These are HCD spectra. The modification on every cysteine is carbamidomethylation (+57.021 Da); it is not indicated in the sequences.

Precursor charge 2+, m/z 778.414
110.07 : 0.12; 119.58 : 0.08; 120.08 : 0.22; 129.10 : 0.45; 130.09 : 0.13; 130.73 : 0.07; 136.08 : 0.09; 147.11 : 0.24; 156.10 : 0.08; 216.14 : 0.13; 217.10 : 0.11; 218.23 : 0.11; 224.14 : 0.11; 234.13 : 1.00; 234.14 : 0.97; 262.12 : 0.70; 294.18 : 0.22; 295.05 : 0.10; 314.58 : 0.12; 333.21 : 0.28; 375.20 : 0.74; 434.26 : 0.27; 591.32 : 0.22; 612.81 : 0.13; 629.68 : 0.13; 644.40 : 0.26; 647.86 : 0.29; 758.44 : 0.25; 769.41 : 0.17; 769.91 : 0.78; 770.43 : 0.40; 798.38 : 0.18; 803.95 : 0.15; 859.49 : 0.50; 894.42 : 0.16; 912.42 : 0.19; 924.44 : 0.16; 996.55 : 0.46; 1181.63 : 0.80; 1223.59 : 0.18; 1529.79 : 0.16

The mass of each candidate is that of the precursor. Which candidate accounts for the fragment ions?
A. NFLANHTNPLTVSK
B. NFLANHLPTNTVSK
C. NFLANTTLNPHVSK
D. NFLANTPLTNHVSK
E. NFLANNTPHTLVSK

Answer A: NFLANHTNPLTVSK. b and y ions with a match: 15 for A, 11 for B, 9 for C, 9 for D and 9 for E.

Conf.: 0.99
Ion assignments: a(2) at 234.13, y(2) at 234.14, y(11) at 1181.63, precursor-NH3++ at 769.91, b(3) at 375.20, b(2) at 262.12, y(8) at 859.49, y(9) at 996.55, y(1)-H2O at 129.10, y(12)++ at 647.86, y(3) at 333.21, y(4) at 434.26, y(6) at 644.40, y(7) at 758.44, y(1) at 147.11, y(11)++ at 591.32, imm F at 120.08, b(8) at 912.42, b(7) at 798.38, precursor-H2O++ at 769.41, b(8)-H2O at 894.42, y(2)-H2O at 216.14, y(1)-NH3 at 130.09, imm H at 110.07